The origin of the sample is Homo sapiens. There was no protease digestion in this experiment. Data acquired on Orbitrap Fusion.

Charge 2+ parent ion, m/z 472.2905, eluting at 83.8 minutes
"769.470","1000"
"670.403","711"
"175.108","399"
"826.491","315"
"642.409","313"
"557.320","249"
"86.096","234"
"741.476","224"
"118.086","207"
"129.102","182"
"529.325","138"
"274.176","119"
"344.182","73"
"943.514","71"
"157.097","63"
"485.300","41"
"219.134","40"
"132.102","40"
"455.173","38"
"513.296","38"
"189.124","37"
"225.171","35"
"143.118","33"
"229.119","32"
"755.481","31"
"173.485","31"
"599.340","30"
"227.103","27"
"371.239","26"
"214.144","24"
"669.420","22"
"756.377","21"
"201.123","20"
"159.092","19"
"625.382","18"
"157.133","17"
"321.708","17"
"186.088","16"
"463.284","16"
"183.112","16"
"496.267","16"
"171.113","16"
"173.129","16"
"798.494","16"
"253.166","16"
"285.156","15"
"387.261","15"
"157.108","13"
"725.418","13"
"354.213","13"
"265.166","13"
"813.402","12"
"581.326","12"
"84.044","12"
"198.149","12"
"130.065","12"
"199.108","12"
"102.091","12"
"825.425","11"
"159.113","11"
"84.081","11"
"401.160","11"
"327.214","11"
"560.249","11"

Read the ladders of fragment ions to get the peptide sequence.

Precursor m/z = 472.2905, charge = 2+, neutral mass = 942.566 Da.

y ladder (C-terminus first), start = water + proton (19.018):
y1 118.086: +99.068 = V
y2 175.108: +57.022 = G
y3 274.176: +99.068 = V
y4 387.261: +113.085 = L/I
MH+ minus the last y ion: 556.31 = a gap of unknown composition

b ladder, starting at 1.007 for a proton, read from the N-terminus:
b 371.239: +370.232 = a gap of unknown composition
b 557.320: +186.081 = W
b 670.403: +113.083 = L/I
b 769.470: +99.067 = V
b 826.491: +57.021 = G
Subtracting water and the last b ion from MH+: 99.07 = V

Sequence with mass gaps: {370.232}WLVGV. L = Leu or Ile.

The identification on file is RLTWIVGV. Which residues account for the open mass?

The gap of 370.232 is RLT, calculated 370.233.
Calculated mass 942.565 Da; observed 942.566 Da.

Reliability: high
Peaks accounted for:
m/z 86.10: imm. L/I
m/z 118.09: y1
m/z 157.10: y2-18
m/z 159.09: imm. W
m/z 175.11: y2
m/z 253.17: b2-17
m/z 274.18: y3
m/z 354.21: b3-17
m/z 371.24: b3
m/z 387.26: y4
m/z 463.28: precursor-18(2+)
m/z 529.33: a4
m/z 557.32: b4
m/z 642.41: a5
m/z 670.40: b5
m/z 741.48: a6
m/z 769.47: b6
m/z 798.49: a7
m/z 826.49: b7